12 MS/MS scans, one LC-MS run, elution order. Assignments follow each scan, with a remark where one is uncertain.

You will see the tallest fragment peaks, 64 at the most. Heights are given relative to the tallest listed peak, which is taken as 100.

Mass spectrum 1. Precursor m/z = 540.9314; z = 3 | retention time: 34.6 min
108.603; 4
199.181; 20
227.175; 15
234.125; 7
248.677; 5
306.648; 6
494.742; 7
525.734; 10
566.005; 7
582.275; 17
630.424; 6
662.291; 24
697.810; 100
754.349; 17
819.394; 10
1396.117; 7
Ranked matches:
  LLAC[Carbamidomethyl]IASRPGQC[Cysteinyl]GR, 0.35
  other, 0.65
Marked peaks:
mz,ion
525.734,y9++
582.275,y10++
662.291,y11++
697.810,y12++
754.349,y13++
227.175,b2+
199.181,a2+

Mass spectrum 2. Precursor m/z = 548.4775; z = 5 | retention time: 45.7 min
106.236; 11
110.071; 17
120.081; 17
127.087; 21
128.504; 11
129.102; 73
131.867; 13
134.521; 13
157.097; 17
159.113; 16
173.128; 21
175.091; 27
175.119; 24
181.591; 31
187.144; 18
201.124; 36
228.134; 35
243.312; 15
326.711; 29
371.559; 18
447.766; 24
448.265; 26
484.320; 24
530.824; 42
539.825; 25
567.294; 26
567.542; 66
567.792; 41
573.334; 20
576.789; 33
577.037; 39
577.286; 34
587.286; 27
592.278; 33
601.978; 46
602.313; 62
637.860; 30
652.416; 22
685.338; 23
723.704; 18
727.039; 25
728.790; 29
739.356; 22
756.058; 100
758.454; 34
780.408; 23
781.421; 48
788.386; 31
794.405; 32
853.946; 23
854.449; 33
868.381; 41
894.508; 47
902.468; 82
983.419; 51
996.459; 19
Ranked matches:
  GVAMNPVEHPFGGGN[Deamidated]HQHIGKPSTIR, 0.60
  GVAMNPVEHPFGGGNHQ[Deamidated]HIGKPSTIR, 0.30
  other, 0.10
Protein's organism: Homo sapiens
Marked peaks (top candidate):
mz,ion
175.119,y1+
573.334,y5+
758.454,y7+
780.408,y15++
853.946,y16++
902.468,y17++
601.978,y17+++
723.704,y20+++
756.058,y21+++
157.097,b2+
228.134,b3+
129.102,a2+
110.071,imm. H
120.081,imm. F
602.313,y17+++ 13C
854.449,y16++ 13C

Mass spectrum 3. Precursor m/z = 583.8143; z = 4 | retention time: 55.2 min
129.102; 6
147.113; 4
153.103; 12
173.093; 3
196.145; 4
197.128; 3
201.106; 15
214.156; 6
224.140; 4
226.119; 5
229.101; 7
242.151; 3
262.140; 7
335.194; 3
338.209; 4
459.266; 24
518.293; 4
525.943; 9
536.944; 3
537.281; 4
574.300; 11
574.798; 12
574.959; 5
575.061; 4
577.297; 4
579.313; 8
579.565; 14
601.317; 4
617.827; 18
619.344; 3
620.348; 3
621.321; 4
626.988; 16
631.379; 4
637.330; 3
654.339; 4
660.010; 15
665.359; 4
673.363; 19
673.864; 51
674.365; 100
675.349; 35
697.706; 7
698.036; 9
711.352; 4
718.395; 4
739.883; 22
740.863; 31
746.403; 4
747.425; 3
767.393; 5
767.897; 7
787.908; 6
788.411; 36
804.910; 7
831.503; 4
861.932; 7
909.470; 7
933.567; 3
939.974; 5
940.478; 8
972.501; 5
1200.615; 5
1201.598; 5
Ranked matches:
  QLIVGVNKMDSTEPPYSQK[Trimethyl]R, 0.80
  other, 0.20
Marked peaks:
mz,ion
459.266,y7++
617.827,y10++
740.863,y12++
804.910,y13++
536.944,y13+++
861.932,y14++
574.959,y14+++
939.974,y16++
626.988,y16+++
660.010,y17+++
697.706,y18+++
242.151,b2+
224.140,b2-H2O+
338.209,b3-NH3+
214.156,a2+
579.313,prec-H2O++++
579.565,prec-NH3++++
537.281,y13+++ 13C
698.036,y18+++ 13C
940.478,y16++ 13C

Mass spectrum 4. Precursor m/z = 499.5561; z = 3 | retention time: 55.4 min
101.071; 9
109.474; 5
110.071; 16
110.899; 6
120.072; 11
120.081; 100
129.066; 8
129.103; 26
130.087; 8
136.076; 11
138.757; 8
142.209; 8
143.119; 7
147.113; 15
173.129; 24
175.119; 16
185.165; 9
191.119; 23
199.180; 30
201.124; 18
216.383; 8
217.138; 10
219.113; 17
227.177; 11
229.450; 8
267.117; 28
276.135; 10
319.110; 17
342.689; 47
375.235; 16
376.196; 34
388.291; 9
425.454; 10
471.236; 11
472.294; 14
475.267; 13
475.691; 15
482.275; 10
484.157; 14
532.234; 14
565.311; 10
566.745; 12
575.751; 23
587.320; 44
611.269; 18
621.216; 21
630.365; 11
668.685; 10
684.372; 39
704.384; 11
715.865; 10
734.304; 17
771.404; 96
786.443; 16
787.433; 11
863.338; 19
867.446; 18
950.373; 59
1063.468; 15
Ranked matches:
  GAFASLSELHC[Cysteinyl]DK, 0.90
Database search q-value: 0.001 | Protein's organism: Bos taurus
Marked peaks:
mz,ion
147.113,y1+
484.157,y3+
621.216,y4+
734.304,y5+
863.338,y6+
950.373,y7+
475.691,y7++
1063.468,y8+
532.234,y8++
575.751,y9++
611.269,y10++
129.066,b2+
276.135,b3+
129.103,y1-H2O+
130.087,y1-NH3+
566.745,y9-H2O++
101.071,a2+
110.071,imm. H
120.081,imm. F

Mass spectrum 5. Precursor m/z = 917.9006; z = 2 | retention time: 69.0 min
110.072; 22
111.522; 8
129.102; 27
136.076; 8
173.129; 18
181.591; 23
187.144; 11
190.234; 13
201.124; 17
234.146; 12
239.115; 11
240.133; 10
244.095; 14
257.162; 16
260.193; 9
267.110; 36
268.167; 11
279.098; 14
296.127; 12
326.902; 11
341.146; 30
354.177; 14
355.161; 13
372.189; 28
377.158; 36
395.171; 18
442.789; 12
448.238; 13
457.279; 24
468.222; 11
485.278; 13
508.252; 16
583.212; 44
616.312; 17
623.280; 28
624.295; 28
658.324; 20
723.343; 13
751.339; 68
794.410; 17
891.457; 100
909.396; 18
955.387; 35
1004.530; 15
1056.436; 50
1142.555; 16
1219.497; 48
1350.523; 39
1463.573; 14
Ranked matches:
  KGADIMYTGTVDC[Cysteinyl]WR, 0.85
  other, 0.15
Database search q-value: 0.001
Marked peaks:
mz,ion
583.212,y3+
955.387,y7+
1056.436,y8+
1219.497,y9+
1350.523,y10+
257.162,b3+
372.189,b4+
485.278,b5+
616.312,b6+
240.133,b3-NH3+
354.177,b4-H2O+
355.161,b4-NH3+
457.279,a5+
909.396,prec-NH3++
244.095,GAD internal
136.076,imm. Y

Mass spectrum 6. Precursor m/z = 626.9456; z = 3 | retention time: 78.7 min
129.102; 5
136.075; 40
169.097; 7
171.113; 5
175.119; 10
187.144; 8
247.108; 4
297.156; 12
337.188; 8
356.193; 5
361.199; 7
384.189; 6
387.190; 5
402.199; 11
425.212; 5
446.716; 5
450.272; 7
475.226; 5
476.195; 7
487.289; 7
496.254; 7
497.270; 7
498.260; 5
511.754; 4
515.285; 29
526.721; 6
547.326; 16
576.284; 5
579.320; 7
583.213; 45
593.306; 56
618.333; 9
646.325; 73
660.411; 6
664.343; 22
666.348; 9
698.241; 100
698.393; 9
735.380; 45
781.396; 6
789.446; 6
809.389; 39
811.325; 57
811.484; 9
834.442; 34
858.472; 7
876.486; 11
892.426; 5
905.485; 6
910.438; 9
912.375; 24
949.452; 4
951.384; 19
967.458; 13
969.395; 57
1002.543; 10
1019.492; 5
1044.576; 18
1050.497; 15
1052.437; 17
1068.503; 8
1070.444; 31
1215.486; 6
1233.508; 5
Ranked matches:
  KGTDIMYTGTLDC[Cysteinyl]WR, 0.90
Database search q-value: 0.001 | Protein's organism: Homo sapiens
Marked peaks:
mz,ion
175.119,y1+
361.199,y2+
583.213,y3+
698.241,y4+
811.325,y5+
912.375,y6+
969.395,y7+
1070.444,y8+
1233.508,y9+
402.199,b4+
515.285,b5+
646.325,b6+
809.389,b7+
910.438,b8+
967.458,b9+
1068.503,b10+
951.384,y7-H2O+
476.195,y7-H2O++
1052.437,y8-H2O+
526.721,y8-H2O++
1215.486,y9-H2O+
169.097,b2-NH3+
384.189,b4-H2O+
497.270,b5-H2O+
498.260,b5-NH3+
892.426,b8-H2O+
446.716,b8-H2O++
949.452,b9-H2O+
475.226,b9-H2O++
1050.497,b10-H2O+
487.289,a5+
618.333,a6+
781.396,a7+
387.190,GTDI internal
136.075,imm. Y

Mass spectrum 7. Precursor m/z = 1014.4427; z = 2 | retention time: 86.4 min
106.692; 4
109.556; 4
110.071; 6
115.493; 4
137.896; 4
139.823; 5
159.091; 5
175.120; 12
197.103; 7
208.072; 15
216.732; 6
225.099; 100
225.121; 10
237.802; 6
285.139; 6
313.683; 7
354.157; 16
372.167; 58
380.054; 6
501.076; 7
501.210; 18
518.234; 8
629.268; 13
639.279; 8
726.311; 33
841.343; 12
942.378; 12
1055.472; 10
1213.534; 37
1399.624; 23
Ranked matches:
  SHFEQWGTLTDC[Cysteinyl]VVMR, 0.85
  other, 0.15
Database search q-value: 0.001
Marked peaks:
mz,ion
175.120,y1+
726.311,y5+
841.343,y6+
942.378,y7+
1055.472,y8+
1213.534,y10+
1399.624,y11+
225.099,b2+
372.167,b3+
501.210,b4+
629.268,b5+
354.157,b3-H2O+
197.103,a2+
110.071,imm. H
159.091,imm. W

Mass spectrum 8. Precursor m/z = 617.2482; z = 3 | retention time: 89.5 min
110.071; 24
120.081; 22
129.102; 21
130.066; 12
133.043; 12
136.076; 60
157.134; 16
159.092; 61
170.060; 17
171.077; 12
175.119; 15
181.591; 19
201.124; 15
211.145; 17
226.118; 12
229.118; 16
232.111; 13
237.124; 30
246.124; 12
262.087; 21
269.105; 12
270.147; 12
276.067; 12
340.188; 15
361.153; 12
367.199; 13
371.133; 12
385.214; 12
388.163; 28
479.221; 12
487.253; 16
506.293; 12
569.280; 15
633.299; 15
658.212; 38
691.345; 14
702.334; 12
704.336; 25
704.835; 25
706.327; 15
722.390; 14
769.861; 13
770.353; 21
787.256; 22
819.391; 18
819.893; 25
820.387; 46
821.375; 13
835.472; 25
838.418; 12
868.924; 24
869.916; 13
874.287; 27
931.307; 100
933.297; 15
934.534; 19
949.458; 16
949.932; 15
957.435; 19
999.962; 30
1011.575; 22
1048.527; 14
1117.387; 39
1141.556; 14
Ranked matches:
  LDVGNFSWGSEC[Cysteinyl]C[Carbamidomethyl]TR, 0.90
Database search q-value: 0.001 | Protein's organism: Homo sapiens
Marked peaks:
mz,ion
175.119,y1+
658.212,y4+
787.256,y5+
874.287,y6+
931.307,y7+
1117.387,y8+
229.118,b2+
367.199,b4-H2O+
201.124,a2+
120.081,imm. F
133.043,imm. C(cam)
159.092,imm. W

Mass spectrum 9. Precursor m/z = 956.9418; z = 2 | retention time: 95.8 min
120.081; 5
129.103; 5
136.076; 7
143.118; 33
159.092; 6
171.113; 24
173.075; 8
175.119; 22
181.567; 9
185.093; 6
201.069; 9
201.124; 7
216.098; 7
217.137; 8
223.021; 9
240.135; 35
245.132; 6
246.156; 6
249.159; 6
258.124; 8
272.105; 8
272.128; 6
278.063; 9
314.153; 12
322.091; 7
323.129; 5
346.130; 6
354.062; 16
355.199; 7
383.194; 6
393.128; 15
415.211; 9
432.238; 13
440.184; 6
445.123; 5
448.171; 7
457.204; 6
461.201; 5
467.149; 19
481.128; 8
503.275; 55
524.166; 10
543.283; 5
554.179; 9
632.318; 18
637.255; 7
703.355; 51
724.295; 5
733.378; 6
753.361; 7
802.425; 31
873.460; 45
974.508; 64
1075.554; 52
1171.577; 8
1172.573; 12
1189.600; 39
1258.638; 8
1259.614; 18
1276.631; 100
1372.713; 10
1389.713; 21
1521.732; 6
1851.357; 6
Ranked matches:
  AVC[Cysteinyl]MLSNTTAVAEAWAR, 0.90
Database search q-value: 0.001 | Protein's organism: Homo sapiens
Marked peaks:
mz,ion
175.119,y1+
246.156,y2+
432.238,y3+
503.275,y4+
632.318,y5+
703.355,y6+
802.425,y7+
873.460,y8+
974.508,y9+
1075.554,y10+
1189.600,y11+
1276.631,y12+
1389.713,y13+
171.113,b2+
393.128,b3+
524.166,b4+
637.255,b5+
415.211,y3-NH3+
1172.573,y11-NH3+
1259.614,y12-NH3+
143.118,a2+
201.124,LS internal
216.098,NT internal
217.137,ML-CO internal
245.132,ML internal
258.124,AW internal
322.091,VC[Cysteinyl] internal
354.062,C[Cysteinyl]M internal
467.149,C[Cysteinyl]ML internal
554.179,C[Cysteinyl]MLS internal
159.092,imm. W

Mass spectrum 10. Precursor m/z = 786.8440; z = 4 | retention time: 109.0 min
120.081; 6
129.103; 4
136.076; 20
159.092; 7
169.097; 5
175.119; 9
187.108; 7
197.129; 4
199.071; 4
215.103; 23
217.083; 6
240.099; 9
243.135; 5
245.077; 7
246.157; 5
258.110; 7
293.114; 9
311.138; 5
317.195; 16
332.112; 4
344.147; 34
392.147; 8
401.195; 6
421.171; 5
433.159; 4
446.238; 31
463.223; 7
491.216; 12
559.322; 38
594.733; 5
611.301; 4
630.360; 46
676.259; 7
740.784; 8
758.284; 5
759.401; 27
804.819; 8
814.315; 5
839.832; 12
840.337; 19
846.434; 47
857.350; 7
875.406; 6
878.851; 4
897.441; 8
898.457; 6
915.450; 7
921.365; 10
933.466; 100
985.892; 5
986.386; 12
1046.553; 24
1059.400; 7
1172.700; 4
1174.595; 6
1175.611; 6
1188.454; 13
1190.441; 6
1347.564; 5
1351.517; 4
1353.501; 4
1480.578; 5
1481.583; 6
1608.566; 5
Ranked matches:
  VDEFPLC[Cysteinyl]GHMVSDEYEQLSSEALEAAR, 0.80
  other, 0.20
Marked peaks:
mz,ion
175.119,y1+
246.157,y2+
317.195,y3+
446.238,y4+
559.322,y5+
630.360,y6+
759.401,y7+
846.434,y8+
933.466,y9+
1046.553,y10+
215.103,b2+
344.147,b3+
491.216,b4+
1347.564,b11+
839.832,b14++
921.365,b15++
985.892,b16++
915.450,y9-H2O+
187.108,a2+
463.223,a4+
199.071,SE-H2O internal
217.083,SE internal
240.099,EQ-H2O internal
243.135,LE internal
245.077,DE internal
258.110,EQ internal
293.114,EY internal
332.112,SDE internal
392.147,DEF internal
421.171,YEQ internal
433.159,PLC[Cysteinyl] internal
758.284,PLC[Cysteinyl]GHM internal
120.081,imm. F
136.076,imm. Y
840.337,b14++ 13C

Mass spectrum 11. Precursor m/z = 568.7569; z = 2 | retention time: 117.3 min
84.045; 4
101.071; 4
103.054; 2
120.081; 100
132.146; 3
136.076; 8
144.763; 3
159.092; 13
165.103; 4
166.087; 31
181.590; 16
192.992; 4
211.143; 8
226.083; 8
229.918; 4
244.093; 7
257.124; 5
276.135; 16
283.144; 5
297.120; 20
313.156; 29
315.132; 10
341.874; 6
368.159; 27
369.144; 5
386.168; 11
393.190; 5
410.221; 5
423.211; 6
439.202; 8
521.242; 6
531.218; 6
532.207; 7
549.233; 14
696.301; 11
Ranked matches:
  ENAAYFQFF, 0.99
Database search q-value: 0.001
Marked peaks:
mz,ion
166.087,y1+
313.156,y2+
244.093,b2+
315.132,b3+
386.168,b4+
549.233,b5+
696.301,b6+
226.083,b2-H2O+
297.120,b3-H2O+
368.159,b4-H2O+
369.144,b4-NH3+
531.218,b5-H2O+
532.207,b5-NH3+
257.124,NAA internal
276.135,FQ internal
439.202,YFQ internal
84.045,imm. E-H2O
101.071,imm. Q
120.081,imm. F
136.076,imm. Y

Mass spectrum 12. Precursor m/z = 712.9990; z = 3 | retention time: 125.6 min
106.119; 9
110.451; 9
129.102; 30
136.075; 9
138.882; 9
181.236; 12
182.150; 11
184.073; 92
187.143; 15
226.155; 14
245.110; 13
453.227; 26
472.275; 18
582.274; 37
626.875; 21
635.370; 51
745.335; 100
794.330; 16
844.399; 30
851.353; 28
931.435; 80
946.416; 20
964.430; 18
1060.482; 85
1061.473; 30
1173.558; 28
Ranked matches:
  GSC[Cysteinyl]VTQVGLLESVYEMFR, 0.80
  other, 0.20
Marked peaks:
mz,ion
453.227,y3+
582.274,y4+
745.335,y5+
844.399,y6+
931.435,y7+
1060.482,y8+
1173.558,y9+
794.330,b7+
851.353,b8+
964.430,b9+
946.416,b9-H2O+
136.075,imm. Y

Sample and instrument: Material from Homo sapiens was analysed. Sample conditions: strain: HCCLM3; material: cells; treatment: ionizing irradiation; extract: CRTC2 pull-down, tryptic digest. Peptides were produced with trypsin as the protease. MS/MS on Orbitrap Eclipse, fragmentation by HCD.